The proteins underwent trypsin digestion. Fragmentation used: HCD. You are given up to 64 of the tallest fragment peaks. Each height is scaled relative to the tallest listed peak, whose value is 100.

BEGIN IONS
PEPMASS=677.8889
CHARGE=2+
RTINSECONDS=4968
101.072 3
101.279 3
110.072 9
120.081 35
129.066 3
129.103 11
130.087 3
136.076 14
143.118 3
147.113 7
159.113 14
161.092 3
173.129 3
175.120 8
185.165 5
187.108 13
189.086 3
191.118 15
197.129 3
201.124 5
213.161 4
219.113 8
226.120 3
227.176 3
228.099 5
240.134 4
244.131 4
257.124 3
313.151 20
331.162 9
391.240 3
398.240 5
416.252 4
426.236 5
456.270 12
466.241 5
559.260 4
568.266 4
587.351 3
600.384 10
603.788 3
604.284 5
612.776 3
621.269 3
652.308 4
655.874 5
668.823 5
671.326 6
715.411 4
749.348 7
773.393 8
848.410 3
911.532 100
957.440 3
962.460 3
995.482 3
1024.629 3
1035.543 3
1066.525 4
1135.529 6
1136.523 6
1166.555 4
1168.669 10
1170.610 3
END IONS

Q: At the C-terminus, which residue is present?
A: Arginine, written R.

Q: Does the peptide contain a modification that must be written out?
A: No, none to report.

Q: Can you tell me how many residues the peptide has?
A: The peptide is 13 residues long.

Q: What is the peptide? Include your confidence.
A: {"SVGSIPVDQVVVR": 0.99}

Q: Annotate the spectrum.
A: 911.532 y8, 313.151 b4-H2O, 159.113 a2, 187.108 b2, 456.270 y8(2+), 1168.669 y11, 600.384 y5, 331.162 b4, 175.120 y1, 201.124 int. SI, 426.236 b5-H2O, 715.411 y6, 244.131 b3, 101.072 imm(Q), 226.120 b3-H2O, 173.129 int. SI-CO, 197.129 int. PV

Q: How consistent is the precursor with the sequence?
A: With a calculated m/z of 677.8881, the error comes to +1.2 ppm.